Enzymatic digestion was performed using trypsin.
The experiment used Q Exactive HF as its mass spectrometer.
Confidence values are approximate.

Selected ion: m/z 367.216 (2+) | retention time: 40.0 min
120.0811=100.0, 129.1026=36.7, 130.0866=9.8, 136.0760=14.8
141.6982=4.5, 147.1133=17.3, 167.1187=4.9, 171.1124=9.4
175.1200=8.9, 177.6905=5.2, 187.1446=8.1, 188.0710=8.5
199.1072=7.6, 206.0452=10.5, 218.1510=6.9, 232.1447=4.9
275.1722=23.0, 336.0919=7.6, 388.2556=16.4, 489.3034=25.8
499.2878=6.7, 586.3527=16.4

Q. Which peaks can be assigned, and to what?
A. y1 +K (147.1133) | y2 +A (218.1510) | y3 +G (275.1722) | y4 +L (388.2556) | y5 +T (489.3034) | y6 +P (586.3527) | y1-H2O (129.1026) | y1-NH3 (130.0866) | internal LG (171.1124) | internal PT (199.1072) | imm(F) (120.0811)

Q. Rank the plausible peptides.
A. FPTLGAK [99%]